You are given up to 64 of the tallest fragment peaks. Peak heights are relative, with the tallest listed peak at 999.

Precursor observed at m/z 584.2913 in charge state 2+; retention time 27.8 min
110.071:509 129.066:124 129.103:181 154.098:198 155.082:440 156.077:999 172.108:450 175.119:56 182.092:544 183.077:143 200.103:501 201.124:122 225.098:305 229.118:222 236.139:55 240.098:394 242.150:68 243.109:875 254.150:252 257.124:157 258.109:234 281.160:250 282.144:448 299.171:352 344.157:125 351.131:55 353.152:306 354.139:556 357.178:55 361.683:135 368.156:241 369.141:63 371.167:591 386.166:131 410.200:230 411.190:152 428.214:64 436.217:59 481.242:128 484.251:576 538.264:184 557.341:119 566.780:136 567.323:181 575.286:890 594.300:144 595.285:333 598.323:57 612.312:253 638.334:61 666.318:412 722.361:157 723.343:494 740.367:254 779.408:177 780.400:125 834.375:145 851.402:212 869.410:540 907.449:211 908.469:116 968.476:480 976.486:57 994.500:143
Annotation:
156.08 → y1
575.29 → parent-H2O^2
243.11 → y2
371.17 → y3
484.25 → y4
354.14 → y3-NH3
182.09 → b2-H2O
869.41 → y7
110.07 → imm H
200.10 → b2
723.34 → y6-NH3
968.48 → y8
172.11 → a2
282.14 → b3-NH3
666.32 → b6-H2O
240.10 → internal EQ-H2O
299.17 → b3
595.29 → y5-NH3
225.10 → y2-H2O
740.37 → y6
612.31 → y5
281.16 → b3-H2O
368.16 → internal EQQ-H2O
258.11 → internal EQ
410.20 → b4-H2O
229.12 → internal VE
851.40 → y7-H2O
538.26 → b5-H2O
779.41 → b7-H2O
257.12 → internal QQ
722.36 → y6-H2O
411.19 → b4-NH3
594.30 → y5-H2O
994.50 → b9-H2O
183.08 → b2-NH3
361.68 → y6-H2O^2
386.17 → internal EQQ
201.12 → internal VE-CO
242.15 → internal QI
428.21 → b4
357.18 → internal VEQ
Best hit: QAVEQQIQSH
Estimated probability: 99%
Calculated mass: 1166.5680 Da
Precursor error: +0.0 ppm
Intensity explained: 81%
Bonds covered: 8 of 9
Taxon: Homo sapiens
Precursor neutral mass: 1166.568 Da
Stretches of unproven order: Q1-A2

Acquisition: Sample origin: Homo sapiens. The fragments were produced by HCD.